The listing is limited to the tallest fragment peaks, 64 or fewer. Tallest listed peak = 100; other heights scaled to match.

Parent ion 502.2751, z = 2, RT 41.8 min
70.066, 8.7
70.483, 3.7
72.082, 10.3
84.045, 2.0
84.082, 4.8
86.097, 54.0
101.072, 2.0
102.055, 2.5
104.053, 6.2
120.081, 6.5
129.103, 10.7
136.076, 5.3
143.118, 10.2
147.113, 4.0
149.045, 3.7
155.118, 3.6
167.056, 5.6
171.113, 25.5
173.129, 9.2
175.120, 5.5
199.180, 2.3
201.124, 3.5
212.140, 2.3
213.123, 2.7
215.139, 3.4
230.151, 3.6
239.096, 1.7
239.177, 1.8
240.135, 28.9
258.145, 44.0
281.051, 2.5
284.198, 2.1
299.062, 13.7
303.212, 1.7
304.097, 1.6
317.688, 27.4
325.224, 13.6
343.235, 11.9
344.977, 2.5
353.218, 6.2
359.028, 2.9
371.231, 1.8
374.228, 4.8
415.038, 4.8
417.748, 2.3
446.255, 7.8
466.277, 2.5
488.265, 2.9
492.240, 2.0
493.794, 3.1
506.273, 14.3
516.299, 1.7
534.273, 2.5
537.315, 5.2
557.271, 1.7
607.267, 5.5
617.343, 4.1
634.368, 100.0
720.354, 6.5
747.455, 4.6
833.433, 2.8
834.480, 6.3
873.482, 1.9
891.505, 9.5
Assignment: VAILDESTR
Estimated probability: 0.99
Alternatives: none
Modifications: none; Chemical formula: C42H74N12O16; Calculated mass: 1002.5346 Da; Precursor error: +1.1 ppm; Cleavages seen: 5 of 8; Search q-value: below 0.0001; Taxon: Ectocarpus siliculosus; Neutral mass: 1002.536 Da; Residues whose order the peaks leave open: V1-A2, E6-T8
Explained peaks:
m/z 72.082: V immonium
m/z 84.045: E-H2O immonium
m/z 86.097: L/I immonium
m/z 102.055: E immonium
m/z 143.118: a2
m/z 171.113: b2
m/z 175.120: y1
m/z 284.198: b3
m/z 492.240: y4
m/z 607.267: y5
m/z 720.354: y6
m/z 833.433: y7

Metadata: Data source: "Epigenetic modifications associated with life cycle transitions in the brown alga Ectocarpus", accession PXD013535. The sample under study is from Ectocarpus siliculosus. Enzymatic digestion was performed using trypsin. Acquisition: HCD on Q Exactive HF-X.